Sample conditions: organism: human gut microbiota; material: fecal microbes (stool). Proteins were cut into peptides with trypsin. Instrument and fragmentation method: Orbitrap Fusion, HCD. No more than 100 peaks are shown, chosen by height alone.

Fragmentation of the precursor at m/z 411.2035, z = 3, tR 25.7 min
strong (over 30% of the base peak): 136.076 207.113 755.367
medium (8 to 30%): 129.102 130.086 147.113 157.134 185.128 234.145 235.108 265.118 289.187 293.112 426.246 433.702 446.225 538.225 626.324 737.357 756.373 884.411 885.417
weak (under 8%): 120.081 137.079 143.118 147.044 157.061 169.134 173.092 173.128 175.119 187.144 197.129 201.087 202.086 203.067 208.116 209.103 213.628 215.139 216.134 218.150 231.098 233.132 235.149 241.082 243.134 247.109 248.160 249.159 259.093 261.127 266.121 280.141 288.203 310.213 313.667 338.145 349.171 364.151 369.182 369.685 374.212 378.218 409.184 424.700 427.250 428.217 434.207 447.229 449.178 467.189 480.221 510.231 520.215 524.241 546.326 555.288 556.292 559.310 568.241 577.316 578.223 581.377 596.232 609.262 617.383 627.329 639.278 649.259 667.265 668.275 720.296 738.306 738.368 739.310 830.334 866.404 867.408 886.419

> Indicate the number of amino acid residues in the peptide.
Peptide length = 11 residues.

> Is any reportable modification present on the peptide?
No.

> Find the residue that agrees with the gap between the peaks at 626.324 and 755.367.
Gap 129.043: glutamate (E), residue mass 129.043.

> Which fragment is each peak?
147.113 y1
218.150 y2
289.187 y3
426.246 y4
213.628 y4²⁺
555.288 y5
626.324 y6
313.667 y6²⁺
755.367 y7
884.411 y8
524.241 y9²⁺
185.128 b2
129.102 y1-H2O
130.086 y1-NH3
737.357 y7-H2O
369.182 y7-H2O²⁺
866.404 y8-H2O
433.702 y8-H2O²⁺
157.134 a2
173.092 internal EA-CO
201.087 internal EA
207.113 internal AY-CO
209.103 internal HA
231.098 internal EE-CO
235.108 internal AY
241.082 internal EE-H2O
259.093 internal EE
265.118 internal YE-CO
280.141 internal HAA
293.112 internal YE
338.145 internal AEH
364.151 internal AYE
409.184 internal AEHA
467.189 internal EAEH
136.076 imm(Y)
137.079 imm(Y) iso1
208.116 internal AY-CO iso1
266.121 internal YE-CO iso1
369.685 y7-H2O²⁺ iso1
427.250 y4 iso1
434.207 y8-H2O²⁺ iso1
556.292 y5 iso1
627.329 y6 iso1
756.373 y7 iso1
867.408 y8-H2O iso1
885.417 y8 iso1
886.419 y8 iso2

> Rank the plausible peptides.
IAYEEAEHAAK (confident)

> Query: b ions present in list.
b2.

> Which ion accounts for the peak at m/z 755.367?
m/z 755.367 is assigned as y7, that is, the last 7 residues (EAEHAAK), charge 1+.